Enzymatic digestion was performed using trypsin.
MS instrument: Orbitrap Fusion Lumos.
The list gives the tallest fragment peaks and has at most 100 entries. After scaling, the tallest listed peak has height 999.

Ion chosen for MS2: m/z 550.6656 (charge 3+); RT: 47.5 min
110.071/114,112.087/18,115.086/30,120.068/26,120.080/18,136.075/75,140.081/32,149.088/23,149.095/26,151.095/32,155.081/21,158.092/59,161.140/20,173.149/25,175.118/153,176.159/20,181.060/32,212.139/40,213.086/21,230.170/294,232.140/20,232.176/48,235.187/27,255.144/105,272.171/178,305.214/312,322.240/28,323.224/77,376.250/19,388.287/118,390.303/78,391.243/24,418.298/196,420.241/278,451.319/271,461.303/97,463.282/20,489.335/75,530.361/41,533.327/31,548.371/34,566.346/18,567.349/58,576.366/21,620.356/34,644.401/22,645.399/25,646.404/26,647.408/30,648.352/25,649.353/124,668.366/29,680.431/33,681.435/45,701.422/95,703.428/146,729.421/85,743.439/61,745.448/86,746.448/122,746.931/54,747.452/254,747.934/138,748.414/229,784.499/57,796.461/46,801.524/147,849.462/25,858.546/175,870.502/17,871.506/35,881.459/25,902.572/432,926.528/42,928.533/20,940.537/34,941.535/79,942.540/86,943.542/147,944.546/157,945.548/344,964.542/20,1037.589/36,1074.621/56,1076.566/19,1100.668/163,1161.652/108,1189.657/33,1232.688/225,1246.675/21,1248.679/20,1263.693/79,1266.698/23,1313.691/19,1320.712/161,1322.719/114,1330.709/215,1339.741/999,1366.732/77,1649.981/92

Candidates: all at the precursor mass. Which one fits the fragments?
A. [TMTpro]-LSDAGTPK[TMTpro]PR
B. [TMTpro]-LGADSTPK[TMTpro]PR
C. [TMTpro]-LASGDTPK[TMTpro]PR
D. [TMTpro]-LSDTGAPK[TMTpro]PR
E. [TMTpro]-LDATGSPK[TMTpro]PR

Selected: C, [TMTpro]-LASGDTPK[TMTpro]PR. Matched ions (b and y): 9 for A, 8 for B, 12 for C, 7 for D and 7 for E.

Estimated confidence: confident, 99%
Annotated peaks: 112.087 [imm(R-NH3)]; 158.092 [y1-NH3]; 175.118 [y1]; 255.144 [y2-NH3]; 272.171 [y2]; 305.214 [tag ion]; 390.303 [a1]; 418.298 [b1]; 489.335 [b2]; 548.371 [a3]; 576.366 [b3]; 748.414 [b5]; 784.499 [y4-NH3]; 801.524 [y4]; 849.462 [b6]; 902.572 [y5]; 1074.621 [y7]; 1161.652 [y8]; 1232.688 [y9]; 1649.981 [prec]